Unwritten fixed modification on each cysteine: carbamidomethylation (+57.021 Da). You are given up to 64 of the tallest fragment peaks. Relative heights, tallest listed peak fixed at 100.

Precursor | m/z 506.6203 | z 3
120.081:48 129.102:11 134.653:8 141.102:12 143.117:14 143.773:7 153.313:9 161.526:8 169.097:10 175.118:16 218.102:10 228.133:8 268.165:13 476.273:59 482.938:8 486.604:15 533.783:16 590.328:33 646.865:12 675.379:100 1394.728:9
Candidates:
- APGLLDSLYGTVRR (prob. 0.90)
Modifications: none | Theoretical neutral mass: 1516.8362 Da | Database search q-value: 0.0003 | Measured neutral mass: 1516.839 Da | Stretches of unproven order: S7-R13
Annotation: 141.10 -> a2 | 169.10 -> b2 | 175.12 -> y1 | 268.17 -> internal PGL | 476.27 -> y8++ | 482.94 -> y13+++ | 533.78 -> y9++ | 590.33 -> y10++ | 646.87 -> y11++ | 675.38 -> y12++

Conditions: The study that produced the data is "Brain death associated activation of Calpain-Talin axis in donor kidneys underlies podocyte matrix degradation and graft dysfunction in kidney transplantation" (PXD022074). The sample was sourced from Homo sapiens. Sample details: run type: fraction series; material: kidney cortex biopsy, pooled; fraction: gel slice 07. Digested with trypsin. Mass spectrometer used: Q Exactive HF.